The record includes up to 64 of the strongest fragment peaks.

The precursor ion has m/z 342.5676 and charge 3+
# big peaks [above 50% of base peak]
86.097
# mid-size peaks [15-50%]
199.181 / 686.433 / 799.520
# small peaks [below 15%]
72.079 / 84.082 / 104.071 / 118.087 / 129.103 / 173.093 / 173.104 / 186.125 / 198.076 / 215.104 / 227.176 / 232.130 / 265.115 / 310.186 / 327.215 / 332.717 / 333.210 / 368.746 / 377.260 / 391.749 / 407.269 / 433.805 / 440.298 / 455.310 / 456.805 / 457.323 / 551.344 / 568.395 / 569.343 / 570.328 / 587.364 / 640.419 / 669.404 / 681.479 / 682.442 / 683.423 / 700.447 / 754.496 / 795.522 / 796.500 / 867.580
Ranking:
1) ILIGRIKNV | 0.99
Mods: none
Chemical formula: C47H88N14O11
Monoisotopic mass: 1024.6757 Da
Error: +5.1 ppm
Intensity explained: 71%
Bonds covered: 5 of 8
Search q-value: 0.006
Species: Homo sapiens
Measured neutral mass: 1024.681 Da
Stretches of unproven order: G4-K7
Ion assignments: 72.08 (imm V), 84.08 (imm K-NH3), 86.10 (imm L/I), 118.09 (y1+), 199.18 (a2+), 215.10 (y2-NH3+), 227.18 (b2+), 232.13 (y2+), 327.22 (internal IGR), 391.75 (y7-NH3++), 440.30 (internal LIGR), 455.31 (internal GRIK), 456.81 (y8++), 669.40 (y6-NH3+), 686.43 (y6+), 799.52 (y7+)

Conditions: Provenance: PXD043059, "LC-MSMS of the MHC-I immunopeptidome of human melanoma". The sample under study is from Homo sapiens. These peptides were analyzed without prior protease digestion. Run on orbitrap.